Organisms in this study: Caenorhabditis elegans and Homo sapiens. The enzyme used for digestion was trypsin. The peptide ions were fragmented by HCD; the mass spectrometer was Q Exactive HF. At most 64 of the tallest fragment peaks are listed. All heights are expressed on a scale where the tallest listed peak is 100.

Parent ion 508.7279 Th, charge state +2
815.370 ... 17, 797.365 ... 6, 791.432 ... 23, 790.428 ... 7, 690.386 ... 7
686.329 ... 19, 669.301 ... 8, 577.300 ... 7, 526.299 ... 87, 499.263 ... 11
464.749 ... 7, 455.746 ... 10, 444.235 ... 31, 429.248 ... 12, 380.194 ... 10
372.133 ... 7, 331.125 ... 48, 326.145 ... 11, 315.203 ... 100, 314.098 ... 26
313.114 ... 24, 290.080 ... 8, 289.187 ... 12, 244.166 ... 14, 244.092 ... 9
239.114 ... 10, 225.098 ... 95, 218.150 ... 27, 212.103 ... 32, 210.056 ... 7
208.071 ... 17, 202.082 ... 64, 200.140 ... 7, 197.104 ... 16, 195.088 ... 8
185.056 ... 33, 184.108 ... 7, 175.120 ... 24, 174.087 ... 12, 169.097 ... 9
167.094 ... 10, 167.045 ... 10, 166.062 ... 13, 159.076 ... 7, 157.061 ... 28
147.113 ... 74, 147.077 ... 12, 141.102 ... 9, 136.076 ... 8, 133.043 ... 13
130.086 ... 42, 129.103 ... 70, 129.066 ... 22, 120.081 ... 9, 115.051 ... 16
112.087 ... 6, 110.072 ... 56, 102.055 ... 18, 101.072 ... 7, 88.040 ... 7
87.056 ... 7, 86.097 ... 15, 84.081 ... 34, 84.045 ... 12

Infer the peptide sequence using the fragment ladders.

From precursor m/z 508.7279 and charge 2+, the neutral mass comes to 1015.441 Da.

y ions read from the C-terminal end; the starting point is water plus a proton (19.018):
y1 147.113: +128.095 = K
y2 218.150: +71.037 = A
y3 315.203: +97.053 = P
y4 429.248: +114.045 = N
y5 526.299: +97.051 = P
y6 686.329: +160.030 = C(+57.02)
y7 815.370: +129.041 = E
Step from the last y ion to MH+: 201.08 = possibly N + S

Take a proton (1.007) as the start and read the b series from the N-terminus:
b2 202.082: +201.075 = possibly N + S
b3 331.125: +129.043 = E

That gives <gap 201.075>EC[Carbamidomethyl]PNPAK; these steps do not settle the rest.

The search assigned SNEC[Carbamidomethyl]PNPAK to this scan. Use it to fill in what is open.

SN accounts for the 201.075 gap (calc. 201.075).
Calculated mass 1015.439 Da; observed 1015.441 Da.

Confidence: 0.99
Ion assignments: Imm-E-H2O (84.05), Imm-K-NH3 (84.08), Imm-N (87.06), Imm-E (102.06), y(1)-H2O (129.10), y(1)-NH3 (130.09), Imm-C(cam) (133.04), internal PA-CO (141.10), y(1) (147.11), internal PA (169.10), a(2) (174.09), internal PN-CO (184.11), b(2)-NH3 (185.06), y(2)-H2O (200.14), b(2) (202.08), internal PN (212.10), y(2) (218.15), internal NE (244.09), internal EC[Carbamidomethyl] (290.08), b(3)-H2O (313.11), b(3)-NH3 (314.10), y(3) (315.20), b(3) (331.13), internal C[Carbamidomethyl]PN (372.13), internal PNPA (380.19), y(4) (429.25), y(5) (526.30), y(6)-NH3 (669.30), y(6) (686.33), y(7)-H2O (797.37), y(7) (815.37)